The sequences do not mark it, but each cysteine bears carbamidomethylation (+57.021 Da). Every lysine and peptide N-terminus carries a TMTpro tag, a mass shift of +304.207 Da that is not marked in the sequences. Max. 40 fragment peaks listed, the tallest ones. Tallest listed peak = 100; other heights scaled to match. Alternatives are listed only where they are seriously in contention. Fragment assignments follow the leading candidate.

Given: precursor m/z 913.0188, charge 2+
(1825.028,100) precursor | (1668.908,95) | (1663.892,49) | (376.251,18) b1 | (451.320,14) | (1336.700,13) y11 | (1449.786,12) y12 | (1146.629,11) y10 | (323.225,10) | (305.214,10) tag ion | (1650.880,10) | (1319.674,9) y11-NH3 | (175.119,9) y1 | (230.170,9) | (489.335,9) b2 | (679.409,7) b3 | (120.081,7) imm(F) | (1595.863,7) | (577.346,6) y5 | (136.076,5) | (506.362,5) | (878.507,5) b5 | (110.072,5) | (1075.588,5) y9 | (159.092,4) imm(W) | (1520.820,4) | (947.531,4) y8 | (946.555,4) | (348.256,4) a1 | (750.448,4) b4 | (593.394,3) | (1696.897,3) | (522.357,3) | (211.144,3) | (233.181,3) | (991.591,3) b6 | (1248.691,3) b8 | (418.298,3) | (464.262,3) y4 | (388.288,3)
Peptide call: ALW[Trp->Kynurenin]AQLQELAAFR
Probability: 90%
Modified residues: oxidation to kynurenine on W3; Calculated monoisotopic mass: 1824.0219 Da; Intensity explained: 51%; Bond coverage: 9 of 12; Protein: Spectrin beta chain, erythrocytic-like (LOC103067093, A0A9F2WA83); Position in protein: 444-456

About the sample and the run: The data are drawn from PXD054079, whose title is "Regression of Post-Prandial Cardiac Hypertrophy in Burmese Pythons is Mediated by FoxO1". In terms of species, the sample is from Python bivittatus. Recorded for this sample: material: heart ventricle tissue; mixed: pooled feeding timepoints (TMT multiplex). The digest was prepared with trypsin. The data come from Q Exactive HF-X. Fragment m/z values are singly charged equivalents where a charge could be assigned, and as recorded otherwise.